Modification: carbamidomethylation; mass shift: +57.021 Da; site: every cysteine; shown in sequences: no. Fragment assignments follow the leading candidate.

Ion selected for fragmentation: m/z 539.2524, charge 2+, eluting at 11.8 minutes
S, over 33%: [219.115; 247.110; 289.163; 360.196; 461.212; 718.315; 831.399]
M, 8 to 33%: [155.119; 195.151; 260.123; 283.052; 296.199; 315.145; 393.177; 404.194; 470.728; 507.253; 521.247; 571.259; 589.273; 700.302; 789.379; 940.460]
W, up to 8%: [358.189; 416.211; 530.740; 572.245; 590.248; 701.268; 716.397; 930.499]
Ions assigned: 289.16: y(3) +GGR; 404.19: y(4) +D; 461.21: y(5) +G; 589.27: y(6) +Q; 718.32: y(7) +E; 831.40: y(8) +L; 247.11: b(2) +M[Oxidation]V; 360.20: b(3) +L; 571.26: y(6)-H2O; 572.25: y(6)-NH3; 700.30: y(7)-H2O; 296.20: b(3)-CH4SO; 219.12: a(2); 507.25: prec-CH4SO++; 530.74: prec-NH3++
Best candidate: M[Oxidation]VLEQGDGGR (confidence 0.99)
PTMs: oxidation on M1
Matched intensity: 76%

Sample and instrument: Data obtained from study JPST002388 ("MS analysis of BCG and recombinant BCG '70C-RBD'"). The sample: organism: Mycobacterium bovis BCG; medium: Sauton medium; extract: SDS-PAGE gel band, in-gel trypsin digest. The protease used was trypsin. MS/MS acquired on TripleTOF 5600.